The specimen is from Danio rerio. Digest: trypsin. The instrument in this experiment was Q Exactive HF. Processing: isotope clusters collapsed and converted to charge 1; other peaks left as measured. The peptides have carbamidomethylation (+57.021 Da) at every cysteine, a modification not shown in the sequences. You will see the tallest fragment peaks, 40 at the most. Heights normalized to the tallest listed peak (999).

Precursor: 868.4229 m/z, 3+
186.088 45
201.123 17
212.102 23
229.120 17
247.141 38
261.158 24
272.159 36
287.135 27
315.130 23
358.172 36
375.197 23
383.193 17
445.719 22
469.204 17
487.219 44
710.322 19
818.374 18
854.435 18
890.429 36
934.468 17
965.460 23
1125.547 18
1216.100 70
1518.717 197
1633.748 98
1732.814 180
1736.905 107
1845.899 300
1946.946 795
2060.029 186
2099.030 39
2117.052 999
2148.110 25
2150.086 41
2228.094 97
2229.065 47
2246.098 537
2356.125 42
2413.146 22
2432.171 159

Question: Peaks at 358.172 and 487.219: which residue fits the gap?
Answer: The residue matching the gap of 129.047 is glutamate (E), residue mass 129.043.

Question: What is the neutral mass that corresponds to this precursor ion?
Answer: Neutral mass: 2602.247 Da; formula: (m/z − 1.00728) × 3.

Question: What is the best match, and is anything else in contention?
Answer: ATGQEGLTLVDVWEVDRETEAER - very high, 99%

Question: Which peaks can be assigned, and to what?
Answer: int(GQ) = 186.088, int(EV-CO) = 201.123, b3-H2O = 212.102, int(EV) = 229.120, int(GLT) = 272.159, y2-NH3 = 287.135, int(GQE) = 315.130, b4 = 358.172, y3 = 375.197, y7++ = 445.719, b5-H2O = 469.204, b5 = 487.219, y11++ = 710.322, y7 = 890.429, y16-NH3++ = 965.460, y21++ = 1216.100, y12 = 1518.717, y13 = 1633.748, y14 = 1732.814, y15 = 1845.899, y16 = 1946.946, y17 = 2060.029, y18-H2O = 2099.030, y18 = 2117.052, y19-H2O = 2228.094, b20 = 2229.065, y19 = 2246.098, y20-H2O = 2356.125, y21-H2O = 2413.146